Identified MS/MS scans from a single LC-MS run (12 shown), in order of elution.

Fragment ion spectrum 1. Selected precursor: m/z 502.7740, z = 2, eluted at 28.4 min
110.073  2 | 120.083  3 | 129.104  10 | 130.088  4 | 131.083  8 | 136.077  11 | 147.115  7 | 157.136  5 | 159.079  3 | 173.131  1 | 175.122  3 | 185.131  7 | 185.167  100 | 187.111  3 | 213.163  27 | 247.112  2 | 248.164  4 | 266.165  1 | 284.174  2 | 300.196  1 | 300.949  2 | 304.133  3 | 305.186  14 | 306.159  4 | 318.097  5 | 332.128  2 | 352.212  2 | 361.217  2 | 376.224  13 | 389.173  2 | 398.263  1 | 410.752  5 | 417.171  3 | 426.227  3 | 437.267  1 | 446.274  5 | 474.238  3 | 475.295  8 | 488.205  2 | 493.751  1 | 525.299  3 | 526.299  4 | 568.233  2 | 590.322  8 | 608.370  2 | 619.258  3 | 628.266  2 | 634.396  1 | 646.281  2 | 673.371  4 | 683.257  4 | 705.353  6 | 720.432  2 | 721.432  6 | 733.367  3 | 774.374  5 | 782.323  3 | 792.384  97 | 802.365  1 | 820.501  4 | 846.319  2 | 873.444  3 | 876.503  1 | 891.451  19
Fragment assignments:
y1-H2O: 129.104
y1-NH3: 130.088
internal GT-CO: 131.083
y1: 147.115
internal GT: 159.079
a2: 185.167
internal VS: 187.111
b2: 213.163
y2: 248.164
b3: 300.196
y3: 305.186
internal SDD: 318.097
y4: 376.224
y5: 475.295
y6: 590.322
y7: 705.353
y8-H2O: 774.374
y8: 792.384
y9-H2O: 873.444
y9: 891.451
Rank 1: IVSDDVAGTK (99%)

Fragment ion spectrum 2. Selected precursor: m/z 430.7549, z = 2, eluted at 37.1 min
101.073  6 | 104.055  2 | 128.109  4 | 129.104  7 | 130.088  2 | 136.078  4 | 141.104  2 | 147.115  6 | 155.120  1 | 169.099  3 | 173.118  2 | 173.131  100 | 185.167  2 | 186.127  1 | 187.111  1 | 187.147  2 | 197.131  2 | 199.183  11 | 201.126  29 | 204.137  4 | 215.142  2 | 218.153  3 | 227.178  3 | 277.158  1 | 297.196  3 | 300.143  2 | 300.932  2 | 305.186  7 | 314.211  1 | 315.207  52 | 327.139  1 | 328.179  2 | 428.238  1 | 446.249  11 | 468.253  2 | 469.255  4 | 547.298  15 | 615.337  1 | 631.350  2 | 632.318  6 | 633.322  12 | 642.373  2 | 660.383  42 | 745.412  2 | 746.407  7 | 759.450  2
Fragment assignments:
immonium M: 104.055
y1-H2O: 129.104
y1-NH3: 130.088
internal PA-CO: 141.104
y1: 147.115
internal PA: 169.099
a2: 173.131
internal IT-CO: 187.147
internal IT-H2O: 197.131
b2: 201.126
internal IT: 215.142
y2: 218.153
y3-H2O: 297.196
internal MPA: 300.143
b3: 314.211
y3: 315.207
y4-H2O: 428.238
y4: 446.249
y5: 547.298
y6-H2O: 642.373
y6: 660.383
y7: 759.450
Rank 1: TVITMPAK (99%)

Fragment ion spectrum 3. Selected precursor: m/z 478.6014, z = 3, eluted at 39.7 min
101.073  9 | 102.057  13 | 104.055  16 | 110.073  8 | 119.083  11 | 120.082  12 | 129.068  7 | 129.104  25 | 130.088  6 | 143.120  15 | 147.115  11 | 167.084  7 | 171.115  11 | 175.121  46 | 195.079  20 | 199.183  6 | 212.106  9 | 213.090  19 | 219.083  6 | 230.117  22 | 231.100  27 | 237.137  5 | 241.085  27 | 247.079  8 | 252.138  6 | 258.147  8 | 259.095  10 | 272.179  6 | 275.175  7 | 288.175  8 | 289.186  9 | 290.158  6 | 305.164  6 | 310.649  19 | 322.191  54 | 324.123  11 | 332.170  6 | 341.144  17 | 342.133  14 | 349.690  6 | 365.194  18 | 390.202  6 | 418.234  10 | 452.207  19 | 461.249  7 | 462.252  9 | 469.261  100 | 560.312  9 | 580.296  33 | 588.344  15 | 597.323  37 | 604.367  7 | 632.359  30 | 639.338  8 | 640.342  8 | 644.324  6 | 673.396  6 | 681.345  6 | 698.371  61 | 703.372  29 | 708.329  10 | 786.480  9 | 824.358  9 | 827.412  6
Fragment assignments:
immonium E: 102.057
immonium H: 110.073
y1-H2O: 129.104
y1-NH3: 130.088
y1: 147.115
b2: 237.137
b6++: 288.175
b4: 365.194
y4: 418.234
b5: 462.252
y6: 588.344
a7: 604.367
b7: 632.359
y7: 703.372
Rank 1: VHGAPLGVDGIEAAK (90%)

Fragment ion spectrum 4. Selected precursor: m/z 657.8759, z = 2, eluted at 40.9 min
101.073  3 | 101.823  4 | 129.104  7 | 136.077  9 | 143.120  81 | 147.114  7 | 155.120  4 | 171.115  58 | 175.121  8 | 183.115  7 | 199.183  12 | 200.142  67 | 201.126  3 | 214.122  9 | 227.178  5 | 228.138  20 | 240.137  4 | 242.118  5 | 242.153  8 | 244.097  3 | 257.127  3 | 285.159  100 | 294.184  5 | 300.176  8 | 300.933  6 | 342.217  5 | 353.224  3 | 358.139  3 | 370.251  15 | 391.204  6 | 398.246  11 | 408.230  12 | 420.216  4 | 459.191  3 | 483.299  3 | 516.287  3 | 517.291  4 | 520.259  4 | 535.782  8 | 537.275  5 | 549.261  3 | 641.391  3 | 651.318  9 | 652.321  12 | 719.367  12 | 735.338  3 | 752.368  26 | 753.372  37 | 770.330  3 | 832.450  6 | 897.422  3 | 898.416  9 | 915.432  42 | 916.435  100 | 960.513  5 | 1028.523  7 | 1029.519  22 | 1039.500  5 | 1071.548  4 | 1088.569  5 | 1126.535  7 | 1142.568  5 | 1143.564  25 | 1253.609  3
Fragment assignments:
immonium Q: 101.073
y1-H2O: 129.104
y1: 147.114
a2: 199.183
b2: 227.178
y4: 420.216
b4: 483.299
y10-H2O++: 535.782
y5: 549.261
y7: 719.367
y8: 832.450
y9: 960.513
y10-NH3: 1071.548
y10: 1088.569
Rank 1: IIQQLGIEGSEK (90%)

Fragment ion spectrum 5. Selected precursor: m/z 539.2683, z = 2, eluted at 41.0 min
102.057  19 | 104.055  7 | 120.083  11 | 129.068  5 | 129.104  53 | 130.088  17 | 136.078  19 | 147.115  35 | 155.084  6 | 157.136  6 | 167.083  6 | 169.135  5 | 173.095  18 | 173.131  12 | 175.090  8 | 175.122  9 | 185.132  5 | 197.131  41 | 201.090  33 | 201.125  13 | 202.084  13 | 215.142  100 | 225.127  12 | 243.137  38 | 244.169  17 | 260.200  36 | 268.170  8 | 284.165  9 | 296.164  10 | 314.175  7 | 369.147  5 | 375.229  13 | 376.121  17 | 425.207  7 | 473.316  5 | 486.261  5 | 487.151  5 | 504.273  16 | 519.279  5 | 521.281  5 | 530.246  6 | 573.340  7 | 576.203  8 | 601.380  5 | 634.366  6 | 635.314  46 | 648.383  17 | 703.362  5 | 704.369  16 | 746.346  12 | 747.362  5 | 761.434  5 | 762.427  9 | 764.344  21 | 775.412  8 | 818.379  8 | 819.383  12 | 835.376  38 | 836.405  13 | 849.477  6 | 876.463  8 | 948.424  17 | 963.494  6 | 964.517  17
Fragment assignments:
a1: 102.057
immonium M: 104.055
y1-H2O: 129.104
y1-NH3: 130.088
y1: 147.115
internal LA-CO: 157.136
internal AE-CO: 173.095
internal LA: 185.132
internal AE: 201.090
a2: 215.142
b2-H2O: 225.127
b2: 243.137
y2: 260.200
b3-H2O: 296.164
b3: 314.175
y3: 375.229
internal MED: 376.121
b4-H2O: 425.207
y4-H2O: 486.261
y4: 504.273
y5: 635.314
y6-H2O: 746.346
Rank 1: ELAEMEDIK (99%)

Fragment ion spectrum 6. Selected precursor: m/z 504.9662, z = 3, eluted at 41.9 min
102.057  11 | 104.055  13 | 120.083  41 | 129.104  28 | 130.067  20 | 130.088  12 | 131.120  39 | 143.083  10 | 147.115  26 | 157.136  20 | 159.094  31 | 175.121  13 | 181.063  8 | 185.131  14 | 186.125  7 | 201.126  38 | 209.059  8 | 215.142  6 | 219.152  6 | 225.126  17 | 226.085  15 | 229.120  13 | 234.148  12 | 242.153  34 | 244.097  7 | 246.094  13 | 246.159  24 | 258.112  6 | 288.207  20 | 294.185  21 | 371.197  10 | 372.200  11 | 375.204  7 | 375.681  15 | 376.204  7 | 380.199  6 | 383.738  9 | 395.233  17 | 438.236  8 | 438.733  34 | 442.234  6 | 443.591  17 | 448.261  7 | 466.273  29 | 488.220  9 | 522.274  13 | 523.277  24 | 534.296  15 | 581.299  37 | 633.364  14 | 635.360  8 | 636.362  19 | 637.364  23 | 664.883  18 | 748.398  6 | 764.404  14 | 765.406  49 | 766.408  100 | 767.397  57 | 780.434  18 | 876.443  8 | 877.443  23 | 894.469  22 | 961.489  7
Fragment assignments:
immonium E: 102.057
y1-H2O: 129.104
y1-NH3: 130.088
y1: 147.115
a2: 157.136
b2: 185.131
y4-NH3++: 215.142
y2: 234.148
y12+++: 443.591
b10++: 534.296
y12++: 664.883
Rank 1: IAPSKELAQEIVSK (90%)

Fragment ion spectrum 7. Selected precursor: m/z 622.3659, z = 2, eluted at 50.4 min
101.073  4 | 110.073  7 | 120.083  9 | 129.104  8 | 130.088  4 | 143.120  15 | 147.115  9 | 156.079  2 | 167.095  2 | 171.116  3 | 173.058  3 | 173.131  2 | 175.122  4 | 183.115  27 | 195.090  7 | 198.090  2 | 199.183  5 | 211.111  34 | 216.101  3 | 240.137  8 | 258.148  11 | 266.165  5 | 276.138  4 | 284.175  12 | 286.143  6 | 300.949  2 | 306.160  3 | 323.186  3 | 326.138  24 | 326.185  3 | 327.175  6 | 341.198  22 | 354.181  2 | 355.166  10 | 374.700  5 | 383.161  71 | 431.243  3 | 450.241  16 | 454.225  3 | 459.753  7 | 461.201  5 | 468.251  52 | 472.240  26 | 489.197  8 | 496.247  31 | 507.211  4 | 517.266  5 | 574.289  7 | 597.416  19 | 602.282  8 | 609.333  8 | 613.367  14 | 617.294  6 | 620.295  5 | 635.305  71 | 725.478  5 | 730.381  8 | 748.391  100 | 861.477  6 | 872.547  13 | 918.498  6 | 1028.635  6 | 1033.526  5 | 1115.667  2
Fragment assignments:
a1: 101.073
immonium F: 120.083
y1: 175.122
b2-H2O: 198.090
b2: 216.101
b4-H2O: 354.181
b4-NH3: 355.166
y5: 597.416
prec-H2O++: 613.367
y6: 725.478
y7: 872.547
y9: 1028.635
y10: 1115.667
Rank 1: QSGVFQPIIVR (90%)

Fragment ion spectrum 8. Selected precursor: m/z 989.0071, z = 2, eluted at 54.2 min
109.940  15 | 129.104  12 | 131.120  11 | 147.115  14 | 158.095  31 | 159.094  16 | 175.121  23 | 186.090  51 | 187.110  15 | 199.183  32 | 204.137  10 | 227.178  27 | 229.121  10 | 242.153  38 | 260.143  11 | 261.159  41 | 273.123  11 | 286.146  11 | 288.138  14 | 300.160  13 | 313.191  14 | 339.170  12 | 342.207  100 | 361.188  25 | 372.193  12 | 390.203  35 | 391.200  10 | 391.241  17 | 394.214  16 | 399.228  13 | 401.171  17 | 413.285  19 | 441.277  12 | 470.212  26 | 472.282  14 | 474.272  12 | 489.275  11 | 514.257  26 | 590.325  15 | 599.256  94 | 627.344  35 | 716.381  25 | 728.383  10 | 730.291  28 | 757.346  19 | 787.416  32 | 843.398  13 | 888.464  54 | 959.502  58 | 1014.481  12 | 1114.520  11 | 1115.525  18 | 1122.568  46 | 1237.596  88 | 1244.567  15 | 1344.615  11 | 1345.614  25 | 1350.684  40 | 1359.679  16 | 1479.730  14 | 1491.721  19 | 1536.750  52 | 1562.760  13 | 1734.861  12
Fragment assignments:
y1-NH3: 158.095
y1: 175.121
internal AN: 186.090
a2: 199.183
b2: 227.178
internal LD: 229.121
internal QL: 242.153
internal VGE: 286.146
internal GEI: 300.160
b3: 342.207
y3: 361.188
internal VGEI: 399.228
internal DVGE: 401.171
b4: 441.277
y4: 474.272
b6: 627.344
y6: 716.381
y7: 787.416
y8: 888.464
y9: 959.502
y10: 1122.568
y11: 1237.596
y12: 1350.684
y13: 1479.730
y14: 1536.750
Rank 1: LLDVGEIDYATANQLGER (90%)

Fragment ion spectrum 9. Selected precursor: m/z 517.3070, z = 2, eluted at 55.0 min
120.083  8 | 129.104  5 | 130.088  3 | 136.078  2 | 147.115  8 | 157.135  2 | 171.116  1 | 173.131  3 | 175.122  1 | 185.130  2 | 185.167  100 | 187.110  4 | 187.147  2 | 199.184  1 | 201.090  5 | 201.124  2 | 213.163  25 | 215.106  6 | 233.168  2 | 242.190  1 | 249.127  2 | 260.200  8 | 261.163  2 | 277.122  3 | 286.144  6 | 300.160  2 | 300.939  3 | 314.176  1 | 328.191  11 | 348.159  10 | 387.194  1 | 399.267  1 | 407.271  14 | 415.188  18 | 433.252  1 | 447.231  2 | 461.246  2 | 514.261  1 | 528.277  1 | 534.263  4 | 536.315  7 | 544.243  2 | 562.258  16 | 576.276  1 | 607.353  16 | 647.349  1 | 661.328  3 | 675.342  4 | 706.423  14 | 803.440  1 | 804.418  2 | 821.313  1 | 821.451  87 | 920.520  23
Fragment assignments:
immonium F: 120.083
y1-H2O: 129.104
y1-NH3: 130.088
y1: 147.115
internal VA: 171.116
a2: 185.167
internal VD-CO: 187.110
internal AE: 201.090
b2: 213.163
internal VD: 215.106
internal FI-CO: 233.168
y2-H2O: 242.190
internal EF-CO: 249.127
y2: 260.200
internal FI: 261.163
internal EF: 277.122
internal DVA: 286.144
internal VAE: 300.160
internal VDV: 314.176
b3: 328.191
internal AEF: 348.159
y3: 407.271
internal DVAE: 415.188
internal VAEF: 447.231
internal AEFI: 461.246
y4: 536.315
y5: 607.353
y6: 706.423
y7-H2O: 803.440
y7-NH3: 804.418
y7: 821.451
y8: 920.520
Rank 1: IVDVAEFIK (85%); alternatively IVDVAEFLK (15%)
These differ only by I and L, which have the same mass.

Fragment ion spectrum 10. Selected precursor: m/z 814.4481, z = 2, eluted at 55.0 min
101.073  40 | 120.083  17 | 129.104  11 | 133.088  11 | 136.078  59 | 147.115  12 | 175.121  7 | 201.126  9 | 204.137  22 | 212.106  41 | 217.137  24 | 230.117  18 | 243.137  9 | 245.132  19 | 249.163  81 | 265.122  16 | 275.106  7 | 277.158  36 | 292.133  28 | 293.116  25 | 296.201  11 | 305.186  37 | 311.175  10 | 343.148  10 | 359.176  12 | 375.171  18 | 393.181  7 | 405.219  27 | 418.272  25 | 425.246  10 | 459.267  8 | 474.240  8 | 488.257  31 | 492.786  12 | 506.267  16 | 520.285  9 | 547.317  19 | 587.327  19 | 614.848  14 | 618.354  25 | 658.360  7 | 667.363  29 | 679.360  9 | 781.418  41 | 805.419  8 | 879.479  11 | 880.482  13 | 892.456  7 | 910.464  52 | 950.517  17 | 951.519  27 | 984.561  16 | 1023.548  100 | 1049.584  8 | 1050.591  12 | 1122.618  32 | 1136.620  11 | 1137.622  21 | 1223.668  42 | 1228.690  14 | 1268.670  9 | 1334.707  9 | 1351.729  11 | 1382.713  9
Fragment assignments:
immonium Q: 101.073
y1-H2O: 129.104
immonium Y: 136.078
y1: 147.115
internal TV: 201.126
y2: 204.137
internal QT-H2O: 212.106
internal QT: 230.117
internal LE: 243.137
a2: 249.163
internal EY-CO: 265.122
internal EY-H2O: 275.106
b2: 277.158
internal YQ: 292.133
internal EY: 293.116
y3: 305.186
internal YQT-H2O: 375.171
internal YQT: 393.181
b3: 405.219
y4: 418.272
b4-H2O: 488.257
b4: 506.267
y5: 547.317
b5-H2O: 587.327
y6: 618.354
y12-H2O++: 667.363
y7: 781.418
y8-H2O: 892.456
y8: 910.464
y9: 1023.548
y10: 1122.618
y11: 1223.668
y12-NH3: 1334.707
y12: 1351.729
Rank 1: LYQTVLEYAELTGK (90%)
Another precursor seems to contribute: FPNMSVATVYNNLR/2 at m/z 813.42, with y1 175.121, b2 245.132, b3 359.176, y5 679.360, y7 879.479, y8 950.517, y9 1049.584, y10 1136.620

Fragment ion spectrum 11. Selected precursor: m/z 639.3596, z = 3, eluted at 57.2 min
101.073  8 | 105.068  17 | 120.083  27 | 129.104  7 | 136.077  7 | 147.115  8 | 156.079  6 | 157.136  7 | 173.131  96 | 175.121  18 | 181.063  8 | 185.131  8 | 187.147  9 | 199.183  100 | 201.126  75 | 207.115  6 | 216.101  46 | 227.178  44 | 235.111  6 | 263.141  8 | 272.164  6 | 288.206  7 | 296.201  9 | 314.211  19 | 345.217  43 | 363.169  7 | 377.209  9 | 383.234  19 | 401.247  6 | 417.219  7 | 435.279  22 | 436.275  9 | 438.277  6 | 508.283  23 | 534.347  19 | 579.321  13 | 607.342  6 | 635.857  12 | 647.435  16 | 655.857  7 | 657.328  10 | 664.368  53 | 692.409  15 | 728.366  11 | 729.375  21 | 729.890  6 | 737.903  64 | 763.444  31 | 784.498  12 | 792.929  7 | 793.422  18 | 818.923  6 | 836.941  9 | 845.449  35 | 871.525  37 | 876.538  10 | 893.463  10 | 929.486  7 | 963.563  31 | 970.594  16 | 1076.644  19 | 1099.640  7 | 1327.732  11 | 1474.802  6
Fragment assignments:
immonium Q: 101.073
immonium F: 120.083
internal LS-CO: 173.131
y1: 175.121
a2: 199.183
internal LS: 201.126
internal SQ: 216.101
b2: 227.178
y2: 288.206
b3-H2O: 296.201
b3: 314.211
internal SQF: 363.169
y3: 435.279
y4: 534.347
y10++: 607.342
y11++: 635.857
y5: 647.435
y12-NH3++: 655.857
y12++: 664.368
y13++: 737.903
y6: 784.498
y14-H2O++: 792.929
y14-NH3++: 793.422
y15-NH3++: 836.941
y15++: 845.449
y7: 871.525
y8: 970.594
y9: 1099.640
y12: 1327.732
y13: 1474.802
Rank 1: LLSQFGGNEVSHLVFLR (99%)

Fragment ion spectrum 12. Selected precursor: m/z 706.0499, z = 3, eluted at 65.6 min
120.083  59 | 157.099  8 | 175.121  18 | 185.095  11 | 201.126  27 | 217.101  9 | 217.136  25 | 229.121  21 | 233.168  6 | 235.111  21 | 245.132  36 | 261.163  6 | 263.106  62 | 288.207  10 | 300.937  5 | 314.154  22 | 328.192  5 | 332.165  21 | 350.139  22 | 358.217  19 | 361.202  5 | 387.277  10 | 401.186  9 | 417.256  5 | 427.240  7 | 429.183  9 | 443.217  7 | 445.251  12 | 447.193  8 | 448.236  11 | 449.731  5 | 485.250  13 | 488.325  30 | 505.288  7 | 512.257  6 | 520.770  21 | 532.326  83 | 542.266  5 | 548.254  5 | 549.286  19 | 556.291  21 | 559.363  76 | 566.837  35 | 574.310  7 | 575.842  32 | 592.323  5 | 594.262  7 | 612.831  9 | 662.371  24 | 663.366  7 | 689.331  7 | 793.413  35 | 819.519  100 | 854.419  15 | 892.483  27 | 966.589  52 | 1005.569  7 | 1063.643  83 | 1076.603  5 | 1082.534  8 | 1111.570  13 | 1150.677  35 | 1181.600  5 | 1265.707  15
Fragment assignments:
y1: 175.121
y2: 361.202
y3: 448.236
b9++: 449.731
b10++: 485.250
b11-NH3++: 512.257
b11++: 520.770
y4: 549.286
b12++: 556.291
b13++: 612.831
y5: 662.371
y6: 793.413
y7: 892.483
y8: 1005.569
y9: 1076.603
b12: 1111.570
Rank 1: GGAPLKENMAAALVMLTSWR (99%)
Another precursor seems to contribute: DIVDLFMDSGLGK/2 at m/z 705.36, with b2 229.121, b3 328.192, b4 443.217, y8 854.419, y10 1082.534, y11 1181.600

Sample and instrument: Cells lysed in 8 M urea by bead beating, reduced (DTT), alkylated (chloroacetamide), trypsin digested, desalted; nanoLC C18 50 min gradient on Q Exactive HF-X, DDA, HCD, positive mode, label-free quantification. Sample conditions: material: bacterial cells; medium: meat simulation medium; time: exponential growth phase. The digesting enzyme was trypsin. Recorded with HCD fragmentation (instrument: Q Exactive HF-X).